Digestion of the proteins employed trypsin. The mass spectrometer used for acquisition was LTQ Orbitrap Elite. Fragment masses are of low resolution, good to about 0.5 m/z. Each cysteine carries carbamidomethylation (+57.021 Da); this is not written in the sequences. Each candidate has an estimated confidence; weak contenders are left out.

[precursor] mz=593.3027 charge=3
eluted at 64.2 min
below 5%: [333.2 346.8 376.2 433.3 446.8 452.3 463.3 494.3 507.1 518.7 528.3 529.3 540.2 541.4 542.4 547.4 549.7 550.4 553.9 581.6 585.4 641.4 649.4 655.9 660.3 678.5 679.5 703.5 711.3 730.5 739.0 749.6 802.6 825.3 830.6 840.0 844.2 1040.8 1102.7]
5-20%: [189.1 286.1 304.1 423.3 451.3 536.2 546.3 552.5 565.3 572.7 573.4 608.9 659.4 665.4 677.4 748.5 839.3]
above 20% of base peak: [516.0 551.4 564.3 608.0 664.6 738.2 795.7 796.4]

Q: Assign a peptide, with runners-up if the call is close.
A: TSDFLLAPMVHYLDR (confidence 99%)

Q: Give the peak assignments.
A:
- y9^2, 551.4
- y10^2, 608.0
- y13^2, 795.7
- y8^2, 516.0
- y11^2, 664.6
- y12^2, 738.2
- b5, 564.3
- b5-H2O, 546.3
- b6, 677.4
- b3, 304.1
- b4, 451.3
- b3-H2O, 286.1
- b5 isotope, 565.3
- b6-H2O, 659.4
- b2, 189.1
- b7, 748.5
- b5-H2O isotope, 547.4
- y5, 703.5
- b4 isotope, 452.3
- b6 isotope, 678.5
- b6-H2O isotope, 660.3

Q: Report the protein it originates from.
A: Uncharacterized protein (Tb04.1D20.370, Q57Y20), residues 502 to 516 (shared; other genes: 1).